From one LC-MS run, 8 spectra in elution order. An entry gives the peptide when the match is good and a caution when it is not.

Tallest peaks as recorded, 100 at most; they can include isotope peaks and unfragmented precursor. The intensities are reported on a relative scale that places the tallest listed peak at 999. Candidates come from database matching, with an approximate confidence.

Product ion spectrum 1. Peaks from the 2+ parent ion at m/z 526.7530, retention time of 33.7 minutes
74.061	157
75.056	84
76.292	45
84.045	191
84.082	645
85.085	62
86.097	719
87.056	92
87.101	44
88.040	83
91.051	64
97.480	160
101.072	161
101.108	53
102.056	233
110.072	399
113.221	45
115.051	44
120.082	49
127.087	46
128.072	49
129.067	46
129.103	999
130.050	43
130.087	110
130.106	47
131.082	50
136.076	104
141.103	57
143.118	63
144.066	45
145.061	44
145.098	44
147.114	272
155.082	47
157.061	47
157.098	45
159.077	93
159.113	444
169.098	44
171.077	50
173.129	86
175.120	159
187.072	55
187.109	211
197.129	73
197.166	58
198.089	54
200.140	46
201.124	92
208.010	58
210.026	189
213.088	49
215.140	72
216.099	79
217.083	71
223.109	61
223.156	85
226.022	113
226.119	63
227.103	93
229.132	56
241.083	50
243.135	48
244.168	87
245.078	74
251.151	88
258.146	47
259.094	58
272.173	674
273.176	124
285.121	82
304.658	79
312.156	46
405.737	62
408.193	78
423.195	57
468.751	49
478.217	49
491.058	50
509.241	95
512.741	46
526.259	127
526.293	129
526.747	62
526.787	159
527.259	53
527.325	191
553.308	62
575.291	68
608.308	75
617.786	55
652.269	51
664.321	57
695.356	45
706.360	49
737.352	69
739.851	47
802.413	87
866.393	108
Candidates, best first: {"SVEEVTNM(+15.99)K": 0.90}
Chemical formula: C42H73N11O18S | Cleavage: one end was not made by the enzyme | Stretches of unproven order: S1-V2, N7-M8
Ion assignments: 74.061 -> imm. T, 84.045 -> imm. E-H2O, 84.082 -> imm. K-NH3, 85.085 -> imm. K-NH3 M+1, 87.056 -> imm. N, 101.108 -> imm. K, 102.056 -> imm. E, 129.103 -> y1-H2O, 130.087 -> y1-NH3, 130.106 -> y1-H2O M+1, 147.114 -> y1, 159.113 -> a2, 169.098 -> b2-H2O, 187.109 -> b2, 304.658 -> y5++, 408.193 -> y3, 509.241 -> y4, 608.308 -> y5, 737.352 -> y6, 866.393 -> y7

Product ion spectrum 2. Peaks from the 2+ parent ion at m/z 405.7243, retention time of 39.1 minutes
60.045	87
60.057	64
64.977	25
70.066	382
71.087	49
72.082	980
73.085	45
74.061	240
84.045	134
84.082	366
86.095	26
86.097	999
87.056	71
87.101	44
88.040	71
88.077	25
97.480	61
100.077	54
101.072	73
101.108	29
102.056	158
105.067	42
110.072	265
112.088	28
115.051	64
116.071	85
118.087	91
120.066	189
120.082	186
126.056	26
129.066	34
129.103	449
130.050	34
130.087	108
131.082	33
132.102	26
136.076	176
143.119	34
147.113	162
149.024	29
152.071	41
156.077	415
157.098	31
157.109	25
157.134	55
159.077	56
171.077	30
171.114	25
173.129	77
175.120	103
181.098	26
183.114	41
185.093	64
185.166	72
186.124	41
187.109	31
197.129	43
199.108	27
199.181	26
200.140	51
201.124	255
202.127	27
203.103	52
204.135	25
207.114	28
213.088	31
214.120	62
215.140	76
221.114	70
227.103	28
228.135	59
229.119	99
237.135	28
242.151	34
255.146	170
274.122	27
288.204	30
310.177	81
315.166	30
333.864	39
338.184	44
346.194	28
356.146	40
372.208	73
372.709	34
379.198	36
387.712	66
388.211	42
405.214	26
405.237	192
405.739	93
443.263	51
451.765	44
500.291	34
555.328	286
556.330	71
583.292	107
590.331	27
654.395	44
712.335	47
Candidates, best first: {"KSQVFTT": 0.40}
Ion assignments: 60.045 -> imm. S, 72.082 -> imm. V, 73.085 -> imm. V M+1, 74.061 -> imm. T, 84.045 -> imm. Q-NH3, 84.082 -> imm. K-NH3, 101.072 -> imm. Q, 101.108 -> a1, 102.056 -> y1-H2O, 120.066 -> y1, 120.082 -> imm. F, 199.108 -> b2-NH3, 203.103 -> y2-H2O, 221.114 -> y2, 346.194 -> b6++, 443.263 -> b4, 590.331 -> b5

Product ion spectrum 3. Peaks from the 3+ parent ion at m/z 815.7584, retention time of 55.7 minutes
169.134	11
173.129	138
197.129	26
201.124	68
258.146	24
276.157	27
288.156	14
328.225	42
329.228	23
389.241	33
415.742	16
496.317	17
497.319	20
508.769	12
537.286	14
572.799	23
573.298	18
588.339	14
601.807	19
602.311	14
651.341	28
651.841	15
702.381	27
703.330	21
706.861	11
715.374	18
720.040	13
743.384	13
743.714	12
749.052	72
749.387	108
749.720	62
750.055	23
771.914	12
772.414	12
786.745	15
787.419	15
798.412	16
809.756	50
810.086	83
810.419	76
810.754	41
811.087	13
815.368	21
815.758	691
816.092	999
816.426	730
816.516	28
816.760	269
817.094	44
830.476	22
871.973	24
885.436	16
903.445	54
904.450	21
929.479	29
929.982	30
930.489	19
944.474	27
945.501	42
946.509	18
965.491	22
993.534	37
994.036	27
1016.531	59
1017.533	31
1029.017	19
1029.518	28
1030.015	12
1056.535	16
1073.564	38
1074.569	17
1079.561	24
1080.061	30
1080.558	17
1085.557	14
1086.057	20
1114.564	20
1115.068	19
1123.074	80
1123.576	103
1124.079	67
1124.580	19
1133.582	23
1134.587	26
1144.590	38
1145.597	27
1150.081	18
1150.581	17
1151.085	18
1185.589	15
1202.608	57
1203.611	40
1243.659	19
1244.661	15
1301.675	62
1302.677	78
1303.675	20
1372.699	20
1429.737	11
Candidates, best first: none found

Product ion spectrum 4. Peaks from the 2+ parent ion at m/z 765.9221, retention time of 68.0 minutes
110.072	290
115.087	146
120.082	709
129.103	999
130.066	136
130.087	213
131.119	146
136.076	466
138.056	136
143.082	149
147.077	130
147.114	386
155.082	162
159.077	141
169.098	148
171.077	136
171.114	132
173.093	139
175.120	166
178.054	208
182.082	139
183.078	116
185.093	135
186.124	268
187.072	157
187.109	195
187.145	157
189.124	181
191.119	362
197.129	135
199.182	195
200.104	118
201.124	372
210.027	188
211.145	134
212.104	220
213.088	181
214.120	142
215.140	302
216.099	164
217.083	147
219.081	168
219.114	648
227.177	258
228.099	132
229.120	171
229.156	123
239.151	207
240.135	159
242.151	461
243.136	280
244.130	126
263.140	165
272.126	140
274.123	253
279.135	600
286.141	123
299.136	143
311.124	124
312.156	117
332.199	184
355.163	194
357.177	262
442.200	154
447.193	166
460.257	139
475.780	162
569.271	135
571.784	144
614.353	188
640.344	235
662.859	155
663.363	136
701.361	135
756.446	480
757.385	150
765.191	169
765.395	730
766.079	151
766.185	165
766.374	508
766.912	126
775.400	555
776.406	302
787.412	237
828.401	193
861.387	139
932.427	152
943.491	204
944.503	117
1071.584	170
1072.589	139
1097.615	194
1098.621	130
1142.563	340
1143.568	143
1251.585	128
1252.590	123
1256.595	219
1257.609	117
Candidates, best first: {"AFIQKPAPPFSGTAV": 0.99}
Chemical formula: C73H111N17O19 | Cleavage: one end was not made by the enzyme | Stretches of unproven order: A1-F2, P6-A7, S11-T13, A14-V15
Ion assignments: 120.082 -> imm. F, 171.114 -> y2-H2O, 189.124 -> y2, 191.119 -> a2, 219.114 -> b2, 332.199 -> b3, 460.257 -> b4, 475.780 -> b9++, 662.859 -> b13-H2O++, 663.363 -> b13-H2O++ M+1, 756.446 -> b7, 757.385 -> y8-H2O, 775.400 -> y8, 776.406 -> y8 M+1, 943.491 -> y10, 1071.584 -> y11, 1072.589 -> y11 M+1, 1097.615 -> b10, 1098.621 -> b10 M+1

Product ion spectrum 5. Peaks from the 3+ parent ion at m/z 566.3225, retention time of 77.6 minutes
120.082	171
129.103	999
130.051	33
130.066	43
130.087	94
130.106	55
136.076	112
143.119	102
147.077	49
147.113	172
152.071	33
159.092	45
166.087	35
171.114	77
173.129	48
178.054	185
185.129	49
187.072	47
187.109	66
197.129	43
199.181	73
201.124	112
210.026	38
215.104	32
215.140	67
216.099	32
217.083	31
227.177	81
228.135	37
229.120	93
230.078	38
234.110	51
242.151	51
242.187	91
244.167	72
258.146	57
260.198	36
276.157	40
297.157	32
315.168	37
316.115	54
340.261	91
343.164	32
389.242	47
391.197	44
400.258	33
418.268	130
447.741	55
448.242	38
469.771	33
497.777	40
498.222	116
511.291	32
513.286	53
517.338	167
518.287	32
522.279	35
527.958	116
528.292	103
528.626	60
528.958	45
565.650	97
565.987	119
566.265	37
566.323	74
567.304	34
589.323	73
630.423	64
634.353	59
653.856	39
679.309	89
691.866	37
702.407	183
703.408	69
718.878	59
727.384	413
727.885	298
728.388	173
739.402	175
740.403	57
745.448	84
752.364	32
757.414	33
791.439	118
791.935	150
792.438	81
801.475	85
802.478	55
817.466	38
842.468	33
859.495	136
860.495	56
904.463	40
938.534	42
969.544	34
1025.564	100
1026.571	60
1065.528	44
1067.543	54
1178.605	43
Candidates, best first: {"IKADEISHVIAELEK with an M+2 precursor": 0.99}
Chemical formula: C75H127N19O25 | Stretches of unproven order: E5-I6
Ion assignments: 129.103 -> y1-H2O, 130.087 -> y1-NH3, 147.113 -> y1, 242.187 -> b2, 258.146 -> y2-H2O, 276.157 -> y2, 315.168 -> int KAD, 316.115 -> int ADE, 389.242 -> y3, 447.741 -> b8++, 448.242 -> b8++ M+1, 469.771 -> y8++, 513.286 -> y9++, 518.287 -> y4, 527.958 -> y14+++, 528.292 -> y14+++ M+1, 528.626 -> y14+++ M+2, 528.958 -> y14+++ M+3, 565.650 -> parent+++, 565.987 -> parent+++ M+1, 566.323 -> parent+++ M+2, 589.323 -> y5, 634.353 -> y11++, 653.856 -> b12++, 691.866 -> y12++, 702.407 -> y6, 703.408 -> y6 M+1, 718.878 -> y13-NH3++, 727.384 -> y13++, 727.885 -> y13++ M+1, 728.388 -> y13++ M+2, 739.402 -> b7-H2O, 740.403 -> b7-H2O M+1, 757.414 -> b7, 791.439 -> y14++, 791.935 -> y14++ M+1, 792.438 -> y14++ M+2, 801.475 -> y7, 802.478 -> y7 M+1, 938.534 -> y8, 1025.564 -> y9, 1026.571 -> y9 M+1

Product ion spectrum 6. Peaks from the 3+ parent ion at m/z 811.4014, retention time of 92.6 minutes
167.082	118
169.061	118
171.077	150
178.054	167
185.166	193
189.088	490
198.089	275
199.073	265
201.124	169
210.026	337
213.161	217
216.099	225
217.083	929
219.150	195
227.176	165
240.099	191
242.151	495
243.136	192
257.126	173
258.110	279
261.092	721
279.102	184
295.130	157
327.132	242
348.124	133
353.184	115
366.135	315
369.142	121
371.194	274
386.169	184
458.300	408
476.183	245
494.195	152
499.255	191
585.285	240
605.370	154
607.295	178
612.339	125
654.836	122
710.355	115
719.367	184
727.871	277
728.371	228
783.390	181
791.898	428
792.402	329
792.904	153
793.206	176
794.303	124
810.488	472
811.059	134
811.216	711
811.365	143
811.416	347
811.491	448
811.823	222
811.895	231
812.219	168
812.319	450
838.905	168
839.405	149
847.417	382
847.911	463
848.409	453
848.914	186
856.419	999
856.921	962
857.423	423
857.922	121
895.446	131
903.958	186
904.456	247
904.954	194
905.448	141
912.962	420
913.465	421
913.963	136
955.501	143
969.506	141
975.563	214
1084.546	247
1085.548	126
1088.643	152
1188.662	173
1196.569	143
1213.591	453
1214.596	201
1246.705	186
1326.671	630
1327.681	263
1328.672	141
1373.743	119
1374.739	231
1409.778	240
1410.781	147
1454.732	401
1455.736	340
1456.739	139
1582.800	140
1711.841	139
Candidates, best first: unassigned

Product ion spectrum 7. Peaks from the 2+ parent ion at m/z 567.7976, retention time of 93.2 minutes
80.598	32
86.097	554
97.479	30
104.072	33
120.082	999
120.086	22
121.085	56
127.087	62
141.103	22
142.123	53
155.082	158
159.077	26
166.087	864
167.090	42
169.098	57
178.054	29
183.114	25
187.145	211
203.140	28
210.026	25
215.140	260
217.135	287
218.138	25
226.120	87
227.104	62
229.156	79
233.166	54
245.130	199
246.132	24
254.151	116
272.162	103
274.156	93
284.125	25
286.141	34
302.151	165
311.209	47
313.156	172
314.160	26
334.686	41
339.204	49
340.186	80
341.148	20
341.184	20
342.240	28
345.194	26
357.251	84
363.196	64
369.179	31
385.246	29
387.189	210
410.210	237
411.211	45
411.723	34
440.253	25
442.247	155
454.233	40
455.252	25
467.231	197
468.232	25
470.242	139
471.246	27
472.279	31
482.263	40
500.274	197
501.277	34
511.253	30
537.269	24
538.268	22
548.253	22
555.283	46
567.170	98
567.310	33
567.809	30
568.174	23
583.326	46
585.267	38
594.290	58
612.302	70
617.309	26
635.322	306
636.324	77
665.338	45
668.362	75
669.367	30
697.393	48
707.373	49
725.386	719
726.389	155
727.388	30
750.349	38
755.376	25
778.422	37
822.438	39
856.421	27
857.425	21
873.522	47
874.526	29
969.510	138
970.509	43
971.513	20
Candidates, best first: {"ITGLDPAGPFF": 0.99}
Chemical formula: C55H79N11O15 | Cleavage: one end was not made by the enzyme | Stretches of unproven order: I1-T2, P6-A7
Ion assignments: 86.097 -> imm. L/I, 120.082 -> imm. F, 121.085 -> imm. F M+1, 127.087 -> int GP-CO, 141.103 -> int PA-CO, 155.082 -> int GP, 159.077 -> int TG, 166.087 -> y1, 167.090 -> y1 M+1, 169.098 -> int PA, 187.145 -> a2, 215.140 -> b2, 217.135 -> int PF-CO, 218.138 -> int PF-CO M+1, 226.120 -> int PAG, 245.130 -> int PF, 246.132 -> int PF M+1, 254.151 -> b3-H2O, 272.162 -> b3, 284.125 -> int DPA, 286.141 -> int GLD, 302.151 -> int GPF, 313.156 -> y2, 314.160 -> y2 M+1, 341.148 -> int DPAG, 357.251 -> a4, 385.246 -> b4, 387.189 -> int TGLD, 410.210 -> y3, 411.211 -> y3 M+1, 467.231 -> y4, 468.232 -> y4 M+1, 470.242 -> int PAGPF, 471.246 -> int PAGPF M+1, 472.279 -> a5, 482.263 -> b5-H2O, 500.274 -> b5, 501.277 -> b5 M+1, 635.322 -> y6, 636.324 -> y6 M+1, 668.362 -> b7, 669.367 -> b7 M+1, 697.393 -> a8, 707.373 -> b8-H2O, 725.386 -> b8, 726.389 -> b8 M+1, 727.388 -> b8 M+2, 750.349 -> y7, 822.438 -> b9, 969.510 -> b10, 970.509 -> b10 M+1, 971.513 -> b10 M+2

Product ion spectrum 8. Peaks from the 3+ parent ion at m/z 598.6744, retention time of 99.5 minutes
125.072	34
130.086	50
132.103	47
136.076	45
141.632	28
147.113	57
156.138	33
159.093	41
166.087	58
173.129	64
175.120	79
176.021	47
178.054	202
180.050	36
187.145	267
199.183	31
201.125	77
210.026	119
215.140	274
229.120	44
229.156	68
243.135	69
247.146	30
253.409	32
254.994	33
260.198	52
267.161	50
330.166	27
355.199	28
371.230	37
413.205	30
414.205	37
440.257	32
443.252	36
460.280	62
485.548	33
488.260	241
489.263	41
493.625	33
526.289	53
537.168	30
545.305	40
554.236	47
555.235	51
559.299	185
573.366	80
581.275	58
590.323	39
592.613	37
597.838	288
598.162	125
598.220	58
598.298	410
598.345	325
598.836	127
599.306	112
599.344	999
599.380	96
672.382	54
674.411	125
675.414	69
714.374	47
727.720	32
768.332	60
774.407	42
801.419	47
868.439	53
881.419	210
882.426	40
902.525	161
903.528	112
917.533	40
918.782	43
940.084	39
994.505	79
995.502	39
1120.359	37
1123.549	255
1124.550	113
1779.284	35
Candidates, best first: {"TITDIFTVDLTLAEIK with an M+1 precursor": 0.90}
Chemical formula: C82H137N17O27 | Stretches of unproven order: T1-I2, T3-V8, D9-L10, A13-E14
Ion assignments: 130.086 -> y1-NH3, 147.113 -> y1, 187.145 -> a2, 215.140 -> b2, 260.198 -> y2, 330.166 -> int ITD, 371.230 -> y3-H2O, 413.205 -> b4-H2O, 443.252 -> y4-NH3, 460.280 -> y4, 526.289 -> b5-H2O, 573.366 -> y5, 674.411 -> y6, 675.414 -> y6 M+1, 774.407 -> b7-H2O, 902.525 -> y8, 903.528 -> y8 M+1

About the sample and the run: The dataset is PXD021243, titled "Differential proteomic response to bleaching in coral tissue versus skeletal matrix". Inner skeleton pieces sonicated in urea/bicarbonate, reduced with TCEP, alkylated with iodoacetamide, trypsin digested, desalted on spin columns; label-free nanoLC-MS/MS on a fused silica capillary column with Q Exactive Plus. Sample conditions: organism: Montipora capitata; material: skeletal matrix; treatment: non-bleached. The protease used was trypsin. The spectra were recorded with HCD fragmentation.